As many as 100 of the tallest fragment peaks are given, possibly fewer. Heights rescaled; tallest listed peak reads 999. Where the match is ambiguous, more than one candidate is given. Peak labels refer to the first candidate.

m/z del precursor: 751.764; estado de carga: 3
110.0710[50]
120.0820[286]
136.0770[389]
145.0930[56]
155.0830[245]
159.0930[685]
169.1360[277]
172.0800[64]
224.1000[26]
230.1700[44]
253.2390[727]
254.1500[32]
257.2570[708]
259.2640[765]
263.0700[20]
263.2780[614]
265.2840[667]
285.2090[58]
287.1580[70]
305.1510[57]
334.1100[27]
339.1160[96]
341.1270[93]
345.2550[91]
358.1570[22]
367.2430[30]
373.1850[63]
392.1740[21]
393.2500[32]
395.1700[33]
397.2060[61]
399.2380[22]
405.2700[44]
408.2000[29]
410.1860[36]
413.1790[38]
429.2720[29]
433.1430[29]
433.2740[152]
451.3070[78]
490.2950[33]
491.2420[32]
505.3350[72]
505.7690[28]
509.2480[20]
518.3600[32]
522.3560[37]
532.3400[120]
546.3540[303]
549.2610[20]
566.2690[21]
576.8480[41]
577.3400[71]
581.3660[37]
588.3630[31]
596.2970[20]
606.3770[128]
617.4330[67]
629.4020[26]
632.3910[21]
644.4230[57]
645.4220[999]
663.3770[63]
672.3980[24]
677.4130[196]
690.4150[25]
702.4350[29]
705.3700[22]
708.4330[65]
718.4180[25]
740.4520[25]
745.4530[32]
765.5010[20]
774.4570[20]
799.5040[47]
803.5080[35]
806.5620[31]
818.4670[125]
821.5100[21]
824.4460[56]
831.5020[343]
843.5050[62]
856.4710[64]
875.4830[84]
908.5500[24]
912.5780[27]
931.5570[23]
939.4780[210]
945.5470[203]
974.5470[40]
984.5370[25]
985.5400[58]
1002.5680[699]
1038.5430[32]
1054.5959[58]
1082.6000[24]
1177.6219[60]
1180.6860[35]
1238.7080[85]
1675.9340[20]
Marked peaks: 159.0930 -> Imm-W, 490.2950 -> b2, 505.3350 -> y2-NH3, 522.3560 -> y2, 672.3980 -> b4-H2O, 690.4150 -> b4, 708.4330 -> y3, 718.4180 -> y10^2+, 803.5080 -> y4-H2O, 818.4670 -> b5, 821.5100 -> y4, 824.4460 -> y12-NH3^2+, 908.5500 -> y5, 931.5570 -> b6
Interpretation: (tmtpro)-ANVTQIEDAVSLWAK(tmtpro)
Posterior probability: 0.50
Other candidates: anything else, 0.50

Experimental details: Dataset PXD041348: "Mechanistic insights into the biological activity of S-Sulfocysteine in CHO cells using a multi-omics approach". Organism(s): Cricetulus griseus. Conditions of this sample: run type: fraction series; strain: CHO-K1 GS; material: cells; extract: tryptic peptides, high pH reversed-phase fraction; fraction: fraction 3. The digestion used trypsin. For these measurements the instrument was timsTOF Pro.